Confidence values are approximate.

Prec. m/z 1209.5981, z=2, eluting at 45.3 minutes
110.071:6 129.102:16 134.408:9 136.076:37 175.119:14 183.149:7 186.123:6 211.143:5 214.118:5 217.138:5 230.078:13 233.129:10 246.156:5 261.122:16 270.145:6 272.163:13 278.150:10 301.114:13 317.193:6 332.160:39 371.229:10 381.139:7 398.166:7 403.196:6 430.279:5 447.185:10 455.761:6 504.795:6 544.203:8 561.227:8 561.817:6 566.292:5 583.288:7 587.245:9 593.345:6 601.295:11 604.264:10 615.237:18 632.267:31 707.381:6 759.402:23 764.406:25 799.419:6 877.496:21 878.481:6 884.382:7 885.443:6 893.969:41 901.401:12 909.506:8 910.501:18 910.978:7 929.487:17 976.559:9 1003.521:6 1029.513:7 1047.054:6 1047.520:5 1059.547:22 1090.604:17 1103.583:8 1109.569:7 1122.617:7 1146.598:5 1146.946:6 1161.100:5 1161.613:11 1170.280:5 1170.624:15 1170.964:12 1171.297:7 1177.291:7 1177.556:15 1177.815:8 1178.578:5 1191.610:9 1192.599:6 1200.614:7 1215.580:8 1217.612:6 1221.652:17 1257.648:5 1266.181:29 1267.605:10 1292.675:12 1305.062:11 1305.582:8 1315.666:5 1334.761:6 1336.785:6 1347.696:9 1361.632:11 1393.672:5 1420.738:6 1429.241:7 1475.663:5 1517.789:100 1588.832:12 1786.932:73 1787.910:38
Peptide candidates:
* DNAPYAPTAPQAMNVLGNYLAAR, probability 0.99
Modified residues: none | Molecular formula: C106H164N30O33S | Explained intensity: 58% | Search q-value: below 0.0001 | Protein: Tetratricopeptide TPR_2 repeat protein (Amuc_0610, B2UPH0) | Stretches of unproven order: D1-N2, P7-T8
Explained peaks:
mz,ion
136.076,Imm-Y
175.119,y1
186.123,internal NV-CO
214.118,internal NV
230.078,b2
233.129,internal PY-CO
246.156,y2
261.122,internal PY
270.145,internal APT
301.114,b3
317.193,y3
332.160,internal APY
381.139,b4-NH3
398.166,b4
403.196,internal APYA
430.279,y4
544.203,b5-NH3
561.227,b5
566.292,internal PTAPQA
593.345,y5
601.295,internal PYAPTA
615.237,b6-NH3
632.267,b6
707.381,y6
759.402,y14^2+
764.406,y7
877.496,y8
884.382,b9-NH3
885.443,y17-NH3^2+
893.969,y17^2+
901.401,b9
929.487,y18^2+
976.559,y9
1059.547,y20^2+
1090.604,y10
1221.652,y11
1292.675,y12
1420.738,y13
1517.789,y14
1588.832,y15
1786.932,y17

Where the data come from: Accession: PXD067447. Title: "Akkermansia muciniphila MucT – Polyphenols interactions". The sample analysed here came from Akkermansia muciniphila ATCC BAA-835. Recorded for this sample: strain: MucT (ATCC BAA-835); material: cells; medium: basal medium; treatment: vehicle control; time: 12 h. Enzyme used for proteolysis: trypsin. Peptides were fragmented with HCD and the spectra were recorded on Orbitrap Exploris 480.